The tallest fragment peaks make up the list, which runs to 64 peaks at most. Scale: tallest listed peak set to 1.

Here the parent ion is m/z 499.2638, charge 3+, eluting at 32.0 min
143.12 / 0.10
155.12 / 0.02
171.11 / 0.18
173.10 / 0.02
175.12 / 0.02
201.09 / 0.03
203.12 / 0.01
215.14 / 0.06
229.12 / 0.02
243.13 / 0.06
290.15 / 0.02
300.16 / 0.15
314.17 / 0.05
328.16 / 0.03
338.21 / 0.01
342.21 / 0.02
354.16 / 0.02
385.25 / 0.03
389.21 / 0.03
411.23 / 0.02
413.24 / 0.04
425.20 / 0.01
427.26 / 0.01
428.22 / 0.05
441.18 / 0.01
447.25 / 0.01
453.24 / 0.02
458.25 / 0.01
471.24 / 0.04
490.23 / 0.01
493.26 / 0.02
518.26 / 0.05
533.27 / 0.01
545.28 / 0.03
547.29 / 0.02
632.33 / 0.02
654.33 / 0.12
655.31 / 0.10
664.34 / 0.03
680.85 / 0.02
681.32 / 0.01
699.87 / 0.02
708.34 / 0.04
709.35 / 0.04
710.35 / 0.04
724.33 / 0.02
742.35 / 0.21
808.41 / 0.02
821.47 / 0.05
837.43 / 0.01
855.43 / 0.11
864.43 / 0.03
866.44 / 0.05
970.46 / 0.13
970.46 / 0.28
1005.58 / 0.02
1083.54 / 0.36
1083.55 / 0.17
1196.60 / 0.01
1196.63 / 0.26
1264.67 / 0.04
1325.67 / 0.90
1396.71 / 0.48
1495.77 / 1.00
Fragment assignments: y1 = 175.12 | y2 = 290.15 | y3 = 389.21 | y4 = 518.26 | y5 = 655.31 | y5++ = 328.16 | y6 = 742.35 | y7 = 855.43 | y7++ = 428.22 | y8 = 970.46 | y9 = 1083.54 | y10 = 1196.63 | y11 = 1325.67 | y12 = 1396.71 | b2 = 171.11 | b3 = 300.16 | b4 = 413.24 | y6-H2O = 724.33 | y7-H2O = 837.43 | y9-H2O++ = 533.27 | y11-H2O++ = 654.33 | b10-H2O++ = 545.28 | a2 = 143.12 | a4 = 385.25 | precursor-H2O+++ = 493.26 | precursor = 1495.77 | int. AE-CO = 173.10 | int. AE = 201.09 | int. EI-CO = 215.14 | int. ID = 229.12 | int. EI = 243.13 | int. AEI = 314.17 | int. IID = 342.21 | int. AEII = 427.26 | int. EIID = 471.24
Interpretation: VAEIIDLSHEVDR, probability 99%
Modified residues: none; Elemental formula: C64H106N18O23; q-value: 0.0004; Protein: 6-phosphofructo-2-kinase/fructose-2, 6-biphosphatase, putative (Tb07.27M11.980, Q57WN9); Residues the ladder does not order: none

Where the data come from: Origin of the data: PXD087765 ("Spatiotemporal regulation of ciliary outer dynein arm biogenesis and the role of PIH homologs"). The sample comes from Trypanosoma brucei. Sample conditions: genotype: PIH1D1 RNAi knockdown. The proteins underwent trypsin digestion. MS/MS acquired on TripleTOF 5600.